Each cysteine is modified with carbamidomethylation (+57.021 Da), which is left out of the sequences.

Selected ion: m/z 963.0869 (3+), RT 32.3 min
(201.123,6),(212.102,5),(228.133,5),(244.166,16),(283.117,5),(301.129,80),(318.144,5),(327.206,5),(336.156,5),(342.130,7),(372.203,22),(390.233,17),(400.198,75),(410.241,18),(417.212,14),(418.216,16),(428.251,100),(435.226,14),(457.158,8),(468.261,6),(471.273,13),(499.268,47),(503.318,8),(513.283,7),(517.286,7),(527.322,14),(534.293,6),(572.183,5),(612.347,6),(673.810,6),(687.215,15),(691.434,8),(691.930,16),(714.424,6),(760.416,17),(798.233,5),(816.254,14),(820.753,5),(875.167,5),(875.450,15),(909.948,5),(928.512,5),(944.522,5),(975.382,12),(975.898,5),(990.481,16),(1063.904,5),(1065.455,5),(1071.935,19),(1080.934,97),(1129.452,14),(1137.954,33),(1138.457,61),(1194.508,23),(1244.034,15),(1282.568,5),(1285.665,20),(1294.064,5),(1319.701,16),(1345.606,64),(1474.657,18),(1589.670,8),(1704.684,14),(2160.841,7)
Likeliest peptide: GGWVVINPDEDDDEPEEDDQEIKDK selected as M+1 (confidence 90%)
Calculated monoisotopic mass: 2885.2363 Da; Intensity explained: 65%; Protein: Nuclear exosome regulator NRDE2 (NRDE2, Q9H7Z3); Order taken from the database: G1-W3, P8-D11, P15-E17, Q20-E21, K23-K25
Ion assignments:
  390.233 y3+ +KDK
  503.318 y4+ +I
  760.416 y6+ +QE
  875.450 y7+ +D
  990.481 y8+ +D
  1345.606 y11+ +PEE
  1474.657 y12+ +E
  1589.670 y13+ +D
  1704.684 y14+ +D
  2160.841 y18+
  1080.934 y18++
  1137.954 y19++ +N
  1194.508 y20++ +I
  1244.034 y21++ +V
  301.129 b3+ +GGW
  400.198 b4+ +V
  499.268 b5+ +V
  612.347 b6+ +I
  372.203 y6-NH3++
  1071.935 y18-H2O++
  1129.452 y19-NH3++
  283.117 b3-H2O+
  471.273 a5+
  212.102 int(NP)
  228.133 int(IN)
  342.130 int(PDE)
  457.158 int(PDED)
  572.183 int(PDEDD)
  687.215 int(PDEDDD)
  1138.457 y19++ 13C

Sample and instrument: Sample origin: Homo sapiens. Sample conditions: run type: fraction series; strain: Hep3B; material: cells; health: hepatocellular carcinoma; method: Q Exactive, data-dependent LC-MS/MS; fraction: fraction 17. Precursor fragmentation: HCD.